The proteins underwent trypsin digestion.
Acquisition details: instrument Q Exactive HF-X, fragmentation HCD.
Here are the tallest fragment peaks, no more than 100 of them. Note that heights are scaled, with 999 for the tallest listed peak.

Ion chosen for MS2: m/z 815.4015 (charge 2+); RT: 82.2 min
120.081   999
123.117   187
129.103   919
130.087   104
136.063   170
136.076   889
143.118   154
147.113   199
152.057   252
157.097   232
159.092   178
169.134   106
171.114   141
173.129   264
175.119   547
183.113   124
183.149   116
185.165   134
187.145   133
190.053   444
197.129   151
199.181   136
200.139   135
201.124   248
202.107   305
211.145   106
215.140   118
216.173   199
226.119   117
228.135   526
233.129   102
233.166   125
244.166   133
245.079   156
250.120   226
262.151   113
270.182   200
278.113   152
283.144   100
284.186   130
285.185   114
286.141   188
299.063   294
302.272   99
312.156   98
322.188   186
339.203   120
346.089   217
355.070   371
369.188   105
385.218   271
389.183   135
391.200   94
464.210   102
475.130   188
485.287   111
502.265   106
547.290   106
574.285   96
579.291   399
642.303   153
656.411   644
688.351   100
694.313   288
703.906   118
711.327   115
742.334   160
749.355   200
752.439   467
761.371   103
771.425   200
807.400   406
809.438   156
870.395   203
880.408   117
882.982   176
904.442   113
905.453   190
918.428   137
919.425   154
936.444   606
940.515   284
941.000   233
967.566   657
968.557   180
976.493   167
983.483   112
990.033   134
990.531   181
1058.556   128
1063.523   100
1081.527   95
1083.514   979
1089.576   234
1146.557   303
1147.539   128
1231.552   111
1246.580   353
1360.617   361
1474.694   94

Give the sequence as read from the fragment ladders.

Precursor record: m/z 815.4015 | charge 2+ | neutral mass 1628.788 Da.

y ions: C-terminus first, starting mass water plus a proton (19.018):
y1 175.119: +156.101 = R
y2 322.188: +147.069 = F
y4 579.291: +257.103 = a mass that would fit A + W, or C(+57.02) + P, or E + Q
y5 694.313: +115.022 = D
y6 807.400: +113.087 = L/I
y7 936.444: +129.044 = E
y8 1083.514: +147.070 = F
y9 1246.580: +163.066 = Y
y10 1360.617: +114.037 = N
Gap between the last y ion and the whole peptide (MH+): 269.18 = a mass that would fit L/I + R

Stepping through the b ions from the N-terminus, beginning from a proton (1.007):
b? 157.097: +156.090 = a mass that would fit R, or G + V
b? 270.182: +113.085 = L/I
b? 547.290: +277.108 = a mass that would fit N + Y

From these steps alone: [156.090]LNYFELD[257.103]FR. Leu and Ile weigh the same, so both are written L.

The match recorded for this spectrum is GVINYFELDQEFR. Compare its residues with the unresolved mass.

GV accounts for the 156.090 gap (calc. 156.090).
QE accounts for the 257.103 gap (calc. 257.101).
The whole peptide comes to 1628.783 Da, against 1628.788 measured.

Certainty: firm
Peak assignments: 175.12 -> y1, 322.19 -> y2, 579.29 -> y4, 694.31 -> y5, 807.40 -> y6, 936.44 -> y7, 1083.51 -> y8, 1246.58 -> y9, 1360.62 -> y10, 157.10 -> b2, 270.18 -> b3, 547.29 -> b5, 918.43 -> y7-H2O, 919.43 -> y7-NH3, 129.10 -> a2, 391.20 -> internal INY, 120.08 -> imm. F, 136.08 -> imm. Y